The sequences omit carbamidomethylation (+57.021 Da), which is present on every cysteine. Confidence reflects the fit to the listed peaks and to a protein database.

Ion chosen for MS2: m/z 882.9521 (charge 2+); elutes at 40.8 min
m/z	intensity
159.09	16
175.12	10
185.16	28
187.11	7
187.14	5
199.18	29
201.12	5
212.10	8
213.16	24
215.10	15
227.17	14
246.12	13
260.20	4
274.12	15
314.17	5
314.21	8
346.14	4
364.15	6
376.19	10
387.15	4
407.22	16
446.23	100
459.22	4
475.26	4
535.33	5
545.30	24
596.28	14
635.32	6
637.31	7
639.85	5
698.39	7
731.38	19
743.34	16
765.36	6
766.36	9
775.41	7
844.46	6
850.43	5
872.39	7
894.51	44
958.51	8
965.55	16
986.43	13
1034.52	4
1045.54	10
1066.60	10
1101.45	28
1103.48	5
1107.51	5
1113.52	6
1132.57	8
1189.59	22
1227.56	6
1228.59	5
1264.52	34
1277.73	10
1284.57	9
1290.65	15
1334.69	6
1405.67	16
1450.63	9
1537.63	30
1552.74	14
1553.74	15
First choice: VIFDTGSSNLWVPSSR (0.99)
PTMs: none | Formula: C79H121N21O25 | Error: +3.1 ppm | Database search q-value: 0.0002 | Measured neutral mass: 1763.890 Da
What each peak is:
  159.09 imm W
  175.12 y1
  185.16 a2
  213.16 b2
  346.14 FDT-H2O internal
  364.15 FDT internal
  446.23 y4
  475.26 b4
  545.30 y5
  637.31 y12-NH3^2
  731.38 y6
  844.46 y7
  958.51 y8
  1034.52 b10
  1045.54 y9
  1132.57 y10
  1189.59 y11
  1290.65 y12
  1405.67 y13
  1552.74 y14
  1553.74 y14 iso1

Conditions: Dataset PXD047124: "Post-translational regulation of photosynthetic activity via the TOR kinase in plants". The biological material was derived from Nicotiana benthamiana. The sample: material: leaf; treatment: biotin labelling; time: 30 min; extract: streptavidin enrichment of biotinylated proteins. Enzymatic digestion was performed using trypsin. The instrument in this experiment was Q Exactive; ions were fragmented by HCD.